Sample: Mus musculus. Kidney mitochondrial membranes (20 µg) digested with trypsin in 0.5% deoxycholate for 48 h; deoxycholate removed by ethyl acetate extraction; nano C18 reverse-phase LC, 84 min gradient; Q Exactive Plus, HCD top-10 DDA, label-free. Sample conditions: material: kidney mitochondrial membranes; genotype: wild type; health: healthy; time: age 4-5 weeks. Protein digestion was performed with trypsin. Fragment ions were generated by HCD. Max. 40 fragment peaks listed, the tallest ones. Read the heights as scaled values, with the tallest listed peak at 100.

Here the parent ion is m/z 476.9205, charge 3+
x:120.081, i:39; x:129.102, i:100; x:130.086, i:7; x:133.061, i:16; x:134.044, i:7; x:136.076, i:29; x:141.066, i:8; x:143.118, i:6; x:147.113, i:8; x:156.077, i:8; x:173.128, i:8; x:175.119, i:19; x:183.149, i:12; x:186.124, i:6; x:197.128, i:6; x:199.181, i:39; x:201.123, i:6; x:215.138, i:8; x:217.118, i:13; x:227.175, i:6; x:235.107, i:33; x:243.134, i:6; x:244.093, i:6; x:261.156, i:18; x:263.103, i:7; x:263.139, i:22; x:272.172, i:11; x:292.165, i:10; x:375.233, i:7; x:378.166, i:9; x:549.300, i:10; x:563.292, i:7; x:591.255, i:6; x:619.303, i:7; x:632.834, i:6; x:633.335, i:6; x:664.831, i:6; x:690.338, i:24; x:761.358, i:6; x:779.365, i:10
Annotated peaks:
y1+	133.061
immonium Y	136.076
a2+	199.181
b2+	227.175
y2+	261.156
Possible peptides:
1. IIENLHDVAYKN [about even]
Precursor neutral mass: 1427.740 Da